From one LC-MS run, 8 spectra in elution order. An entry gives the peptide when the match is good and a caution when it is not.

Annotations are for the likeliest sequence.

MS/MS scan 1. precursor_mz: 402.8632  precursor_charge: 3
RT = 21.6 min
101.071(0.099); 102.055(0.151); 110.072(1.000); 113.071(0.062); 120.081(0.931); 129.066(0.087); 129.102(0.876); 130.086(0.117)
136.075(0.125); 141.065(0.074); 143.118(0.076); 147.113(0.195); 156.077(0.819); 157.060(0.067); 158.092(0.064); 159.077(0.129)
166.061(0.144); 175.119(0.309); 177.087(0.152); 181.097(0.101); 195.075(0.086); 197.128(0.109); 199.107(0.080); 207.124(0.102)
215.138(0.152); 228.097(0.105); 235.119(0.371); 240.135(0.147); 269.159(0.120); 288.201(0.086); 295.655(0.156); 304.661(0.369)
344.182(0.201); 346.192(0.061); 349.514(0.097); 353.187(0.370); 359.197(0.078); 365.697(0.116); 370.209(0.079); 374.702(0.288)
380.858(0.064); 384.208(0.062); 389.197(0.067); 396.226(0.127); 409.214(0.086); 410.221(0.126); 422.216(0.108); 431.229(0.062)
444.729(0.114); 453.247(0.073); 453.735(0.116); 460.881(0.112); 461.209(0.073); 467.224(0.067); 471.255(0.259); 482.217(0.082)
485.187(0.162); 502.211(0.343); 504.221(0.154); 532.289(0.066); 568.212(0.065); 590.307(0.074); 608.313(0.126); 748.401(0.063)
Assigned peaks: 156.08: y1 +H; 269.16: y2 +L; 370.21: y3 +T; 471.26: y4 +T; 608.31: y5 +H; 304.66: y5++; 353.19: y6++ +P; 502.21: b4; 453.25: y4-H2O; 590.31: y5-H2O; 295.66: y5-H2O++; 344.18: y6-H2O++; 240.14: b2-H2O; 485.19: b4-NH3; 102.06: imm E; 110.07: imm H
Rank 1: KEEDPHTTLH
Confidence in the match: 0.99
Next best: n/a
Formula: C51H79N15O19; Error: +0.1 ppm; Backbone bonds with an ion: 6 of 9

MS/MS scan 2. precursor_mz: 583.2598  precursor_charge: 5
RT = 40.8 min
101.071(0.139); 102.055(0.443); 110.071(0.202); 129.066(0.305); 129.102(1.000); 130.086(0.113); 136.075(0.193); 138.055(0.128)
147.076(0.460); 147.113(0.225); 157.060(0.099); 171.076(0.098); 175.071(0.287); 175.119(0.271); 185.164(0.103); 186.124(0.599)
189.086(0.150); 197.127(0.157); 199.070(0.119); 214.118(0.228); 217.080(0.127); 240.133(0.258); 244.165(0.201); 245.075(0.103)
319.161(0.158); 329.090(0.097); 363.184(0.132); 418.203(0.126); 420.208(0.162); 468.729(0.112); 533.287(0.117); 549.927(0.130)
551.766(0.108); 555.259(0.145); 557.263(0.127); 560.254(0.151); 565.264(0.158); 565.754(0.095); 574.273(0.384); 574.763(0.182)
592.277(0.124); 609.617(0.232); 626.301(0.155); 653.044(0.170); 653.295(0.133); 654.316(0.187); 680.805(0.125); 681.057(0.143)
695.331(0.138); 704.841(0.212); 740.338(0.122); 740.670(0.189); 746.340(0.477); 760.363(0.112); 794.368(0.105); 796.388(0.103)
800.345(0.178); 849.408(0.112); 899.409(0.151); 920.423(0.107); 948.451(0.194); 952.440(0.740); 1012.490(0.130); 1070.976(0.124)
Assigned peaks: 175.12: y1 +R; 418.20: y3 +QD; 555.26: y4 +H; 626.30: y5 +A; 800.35: y6 +C[+71.0371]; 899.41: y7 +V; 1012.49: y8 +I; 654.32: y11++ +GHT; 704.84: y12++ +T; 746.34: y20+++; 175.07: b2 +SS; 760.36: y13-NH3++; 157.06: b2-H2O; 147.08: a2; 101.07: imm Q; 102.06: imm E; 110.07: imm H
Rank 1: SSEDEKPGDESSQQTGHTIVC[+71.0371]AHQDR
Confidence in the match: 0.40
Next best: n/a

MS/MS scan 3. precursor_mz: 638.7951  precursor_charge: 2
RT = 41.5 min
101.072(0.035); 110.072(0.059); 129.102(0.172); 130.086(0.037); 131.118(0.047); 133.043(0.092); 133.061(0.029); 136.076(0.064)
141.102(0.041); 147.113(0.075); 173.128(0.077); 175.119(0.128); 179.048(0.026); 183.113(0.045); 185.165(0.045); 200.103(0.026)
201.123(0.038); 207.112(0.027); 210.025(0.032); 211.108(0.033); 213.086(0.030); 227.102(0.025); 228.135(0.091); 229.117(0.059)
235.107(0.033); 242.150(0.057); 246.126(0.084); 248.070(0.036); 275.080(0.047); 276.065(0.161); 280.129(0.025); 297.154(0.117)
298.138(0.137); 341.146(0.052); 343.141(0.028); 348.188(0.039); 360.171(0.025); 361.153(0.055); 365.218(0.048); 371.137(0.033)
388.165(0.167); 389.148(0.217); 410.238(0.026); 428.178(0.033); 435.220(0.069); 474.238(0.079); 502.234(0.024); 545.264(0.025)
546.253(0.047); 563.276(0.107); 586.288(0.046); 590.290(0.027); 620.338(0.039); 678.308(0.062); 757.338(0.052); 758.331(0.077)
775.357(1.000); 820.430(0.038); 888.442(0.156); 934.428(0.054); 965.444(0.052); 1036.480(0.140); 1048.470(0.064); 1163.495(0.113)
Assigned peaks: 147.11: y1 +K; 348.19: y3 +SN; 435.22: y4 +S; 563.28: y5 +Q; 678.31: y6 +D; 775.36: y7 +P; 888.44: y8 +I; 1048.47: y9 +C[+57.0215]; 1163.50: y10 +N[+0.9840]; 229.12: b2 +IN[+0.9840]; 389.15: b3 +C[+57.0215]; 502.23: b4 +I; 129.10: y1-H2O; 130.09: y1-NH3; 545.26: y5-H2O; 546.25: y5-NH3; 757.34: y7-H2O; 758.33: y7-NH3; 211.11: b2-H2O; 371.14: b3-H2O; 201.12: a2; 361.15: a3; 474.24: a4; 213.09: PD internal; 248.07: N[+0.9840]C[+57.0215]-CO internal; 276.07: N[+0.9840]C[+57.0215] internal; 341.15: PDQ internal; 428.18: PDQS internal; 101.07: imm Q; 133.04: imm C(cam)
Rank 1: IN[+0.9840]C[+57.0215]IPDQSSNK
Confidence in the match: 0.99
Next best: n/a
Formula: C51H85N15O21S; Error: -0.7 ppm; Backbone bonds with an ion: 9 of 10; Taxon: Mus musculus

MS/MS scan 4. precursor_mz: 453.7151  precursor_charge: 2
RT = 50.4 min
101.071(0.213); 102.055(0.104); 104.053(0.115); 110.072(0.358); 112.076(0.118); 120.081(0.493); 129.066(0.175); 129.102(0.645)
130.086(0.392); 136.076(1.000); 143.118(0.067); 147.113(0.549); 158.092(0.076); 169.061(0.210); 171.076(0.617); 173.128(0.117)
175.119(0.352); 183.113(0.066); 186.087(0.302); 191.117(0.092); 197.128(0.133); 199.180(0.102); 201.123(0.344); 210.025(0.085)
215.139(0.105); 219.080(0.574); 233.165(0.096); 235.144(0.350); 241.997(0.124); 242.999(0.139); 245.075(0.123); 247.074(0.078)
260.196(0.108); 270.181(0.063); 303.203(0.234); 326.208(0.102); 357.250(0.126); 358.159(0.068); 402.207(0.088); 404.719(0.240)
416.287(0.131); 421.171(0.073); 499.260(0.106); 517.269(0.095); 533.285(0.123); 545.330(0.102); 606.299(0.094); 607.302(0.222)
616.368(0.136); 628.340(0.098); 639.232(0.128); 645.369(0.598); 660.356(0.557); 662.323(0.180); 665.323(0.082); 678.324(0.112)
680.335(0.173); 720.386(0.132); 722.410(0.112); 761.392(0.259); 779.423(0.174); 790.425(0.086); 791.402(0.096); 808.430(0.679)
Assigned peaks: 147.11: y1 +K; 303.20: y2 +K[+27.9949]; 416.29: y3 +L; 545.33: y4 +E; 660.36: y5 +D; 791.40: y6 +M; 247.07: b2 +DM; 129.10: y1-H2O; 130.09: y1-NH3; 219.08: a2; 358.16: DEL internal; 102.06: imm E; 104.05: imm M
Rank 1: DMDELK[+27.9949]K
Confidence in the match: 0.90
Next best: n/a
Formula: C37H63N9O15S; Error: -0.9 ppm; Backbone bonds with an ion: 6 of 6; Taxon: Mus musculus

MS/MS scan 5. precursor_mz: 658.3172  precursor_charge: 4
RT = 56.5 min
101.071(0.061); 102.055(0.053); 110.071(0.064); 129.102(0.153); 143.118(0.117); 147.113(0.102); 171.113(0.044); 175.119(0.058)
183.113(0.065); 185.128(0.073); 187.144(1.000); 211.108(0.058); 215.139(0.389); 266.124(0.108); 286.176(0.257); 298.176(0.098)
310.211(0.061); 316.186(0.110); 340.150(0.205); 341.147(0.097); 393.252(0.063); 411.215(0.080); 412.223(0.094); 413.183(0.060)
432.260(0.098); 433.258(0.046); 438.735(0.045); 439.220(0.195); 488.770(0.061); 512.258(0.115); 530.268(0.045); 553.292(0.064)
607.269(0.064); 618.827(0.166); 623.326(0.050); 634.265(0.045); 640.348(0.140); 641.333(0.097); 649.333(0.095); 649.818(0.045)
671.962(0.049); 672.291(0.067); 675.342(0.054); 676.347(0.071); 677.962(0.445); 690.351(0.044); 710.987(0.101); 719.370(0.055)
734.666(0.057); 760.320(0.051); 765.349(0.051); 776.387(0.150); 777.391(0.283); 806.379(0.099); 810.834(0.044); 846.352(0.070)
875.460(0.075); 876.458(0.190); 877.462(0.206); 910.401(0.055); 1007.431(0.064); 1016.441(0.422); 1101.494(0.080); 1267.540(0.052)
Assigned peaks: 147.11: y1 +K; 690.35: y6; 1267.54: y12; 634.27: y12++; 810.83: y15++ +THD; 846.35: y16++ +A; 910.40: y17++ +K; 607.27: y17+++; 1016.44: y19++ +PD; 677.96: y19+++; 710.99: y20+++ +V; 1101.49: y21++ +A; 734.67: y21+++; 215.14: b2 +TI; 316.19: b3 +T; 129.10: y1-H2O; 1007.43: y19-H2O++; 298.18: b3-H2O; 187.14: a2; 143.12: AV-CO internal; 171.11: AV internal; 185.13: IA internal; 286.18: TIA internal; 110.07: imm H
Rank 1: TITIAVPDKATHDGSSC[+71.0371]GDDRNSAK
Confidence in the match: 0.65
Next best: n/a

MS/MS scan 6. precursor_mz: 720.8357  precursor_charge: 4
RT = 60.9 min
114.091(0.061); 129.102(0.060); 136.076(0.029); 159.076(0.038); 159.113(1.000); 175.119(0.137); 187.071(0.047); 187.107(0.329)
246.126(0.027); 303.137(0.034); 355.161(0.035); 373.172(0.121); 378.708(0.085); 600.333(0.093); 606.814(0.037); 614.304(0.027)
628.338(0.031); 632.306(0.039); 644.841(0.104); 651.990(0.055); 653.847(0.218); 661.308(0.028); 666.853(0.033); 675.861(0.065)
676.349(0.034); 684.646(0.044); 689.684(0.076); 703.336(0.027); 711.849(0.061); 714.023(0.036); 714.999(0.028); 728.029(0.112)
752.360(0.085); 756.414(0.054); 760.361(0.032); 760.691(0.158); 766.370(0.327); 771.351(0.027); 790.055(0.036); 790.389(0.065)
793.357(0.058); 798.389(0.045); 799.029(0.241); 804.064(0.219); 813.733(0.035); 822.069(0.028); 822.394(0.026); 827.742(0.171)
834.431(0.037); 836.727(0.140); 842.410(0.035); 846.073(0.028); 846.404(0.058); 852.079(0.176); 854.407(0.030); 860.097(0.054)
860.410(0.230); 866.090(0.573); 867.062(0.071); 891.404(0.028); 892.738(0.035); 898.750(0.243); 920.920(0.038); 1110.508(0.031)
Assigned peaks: 175.12: y1 +R; 756.41: y7; 378.71: y7++; 891.40: y17++; 684.65: y19+++ +NR; 760.69: y21+++ +DI; 799.03: y22+++ +D; 836.73: y23+++ +L; 860.41: y24+++ +A; 898.75: y25+++ +D; 187.11: b2 +SV; 373.17: b4 +DA; 606.81: y12-H3PO4++; 842.41: y17-H3PO4++; 355.16: b4-H2O; 159.11: a2; 159.08: DA-CO internal; 187.07: DA internal
Rank 1: SVDALDDINRPGSTESGRSS[+79.9663]PPSSGRR
Confidence in the match: 0.60
Next best: SVDALDDINRPGSTES[+79.9663]GRSSPPSSGRR [0.15]; SVDALDDINRPGSTESGRS[+79.9663]SPPSSGRR [0.10]
The site of the modification is ambiguous.
Taxon: Mus musculus

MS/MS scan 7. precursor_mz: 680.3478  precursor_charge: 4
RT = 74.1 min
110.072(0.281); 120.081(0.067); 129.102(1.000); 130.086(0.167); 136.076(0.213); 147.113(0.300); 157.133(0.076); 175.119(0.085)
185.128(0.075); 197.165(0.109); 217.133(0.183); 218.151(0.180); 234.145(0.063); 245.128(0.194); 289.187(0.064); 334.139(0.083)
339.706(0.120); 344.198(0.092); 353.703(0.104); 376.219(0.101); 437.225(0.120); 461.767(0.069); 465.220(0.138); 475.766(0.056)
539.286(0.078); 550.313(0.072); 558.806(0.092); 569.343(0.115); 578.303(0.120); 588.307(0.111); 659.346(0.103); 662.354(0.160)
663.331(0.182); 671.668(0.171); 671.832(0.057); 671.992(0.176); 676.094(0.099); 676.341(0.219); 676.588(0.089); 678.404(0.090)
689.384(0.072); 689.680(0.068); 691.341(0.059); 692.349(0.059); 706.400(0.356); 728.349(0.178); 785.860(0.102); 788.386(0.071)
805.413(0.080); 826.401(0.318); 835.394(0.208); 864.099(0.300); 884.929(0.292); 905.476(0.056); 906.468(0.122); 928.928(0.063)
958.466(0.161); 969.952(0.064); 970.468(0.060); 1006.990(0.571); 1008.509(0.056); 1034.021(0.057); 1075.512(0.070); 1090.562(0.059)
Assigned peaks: 147.11: y1 +K; 218.15: y2 +A; 289.19: y3 +A; 376.22: y4 +S; 539.29: y5 +Y; 728.35: y12++; 785.86: y13++ +D; 835.39: y14++ +V; 884.93: y15++ +V; 958.47: y16++ +F; 1006.99: y17++ +P; 671.67: y17+++; 1075.51: y18++ +H; 826.40: y22+++; 864.10: y23+++ +L; 569.34: b6; 706.40: b7 +H; 353.70: b7++; 475.77: b9++ +PF; 1034.02: b18++; 689.68: b18+++; 1090.56: b19++ +I; 129.10: y1-H2O; 130.09: y1-NH3; 906.47: y8-H2O; 689.38: b7-NH3; 678.40: a7; 676.09: precursor-NH3++++; 217.13: PF-CO internal; 245.13: PF internal; 344.20: PFV internal; 110.07: imm H; 120.08: imm F; 136.08: imm Y; 676.34: precursor-NH3++++ isotope; 676.59: precursor-NH3++++ 2nd isotope
Rank 1: KLGAQAHPFVVDC[+57.0215]SQRE[+14.0157]EIYSAAK
Confidence in the match: 0.30
Next best: KLGAQAHPFVVDC[+57.0215]SQREE[+14.0157]IYSAAK [0.30]; KLGAQAHPFVVDC[+57.0215]SQR[+14.0157]EEIYSAAK [0.25]
The site of the modification is ambiguous.
Taxon: Mus musculus

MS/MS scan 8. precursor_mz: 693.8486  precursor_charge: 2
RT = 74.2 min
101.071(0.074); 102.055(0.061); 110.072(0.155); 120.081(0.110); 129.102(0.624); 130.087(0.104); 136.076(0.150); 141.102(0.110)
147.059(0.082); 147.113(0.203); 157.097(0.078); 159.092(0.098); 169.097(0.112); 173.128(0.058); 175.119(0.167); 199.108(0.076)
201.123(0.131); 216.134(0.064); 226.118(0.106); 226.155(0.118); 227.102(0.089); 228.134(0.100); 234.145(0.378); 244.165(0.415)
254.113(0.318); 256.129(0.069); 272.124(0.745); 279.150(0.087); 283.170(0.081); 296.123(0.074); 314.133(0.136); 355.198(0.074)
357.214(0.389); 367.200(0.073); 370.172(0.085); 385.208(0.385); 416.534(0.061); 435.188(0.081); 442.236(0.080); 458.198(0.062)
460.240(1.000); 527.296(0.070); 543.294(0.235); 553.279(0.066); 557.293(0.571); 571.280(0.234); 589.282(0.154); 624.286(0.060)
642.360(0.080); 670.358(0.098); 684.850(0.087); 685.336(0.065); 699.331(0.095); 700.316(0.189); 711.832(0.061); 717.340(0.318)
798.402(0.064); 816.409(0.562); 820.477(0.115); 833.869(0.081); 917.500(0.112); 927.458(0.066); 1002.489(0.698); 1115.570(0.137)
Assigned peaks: 147.11: y1 +K; 234.15: y2 +S; 460.24: y4 +PE; 589.28: y5 +E; 717.34: y6 +Q; 816.41: y7 +V; 1002.49: y8 +W; 1115.57: y9 +I; 157.10: b1 +[+27.9949]-K; 272.12: b2 +D; 385.21: b3 +I; 670.36: b5 +WV; 927.46: b7 +QE; 130.09: y1-NH3; 216.13: y2-H2O; 699.33: y6-H2O; 700.32: y6-NH3; 254.11: b2-H2O; 367.20: b3-H2O; 553.28: b4-H2O; 129.10: a1; 357.21: a3; 642.36: a5; 685.34: precursor-NH3++; 199.11: EP-CO internal; 227.10: EP internal; 228.13: VQ internal; 296.12: PES-H2O internal; 314.13: PES internal; 527.30: IWVQ internal; 101.07: imm Q; 102.06: imm E; 159.09: imm W
Rank 1: [+27.9949]-KDIWVQEPESK
Confidence in the match: 0.80
Next best: K[+27.9949]DIWVQEPESK [0.05]
The site of the modification is ambiguous.
Taxon: Mus musculus

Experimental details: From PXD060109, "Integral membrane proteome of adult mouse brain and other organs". The specimen is from Mus musculus. The peptides come from proteins digested with trypsin.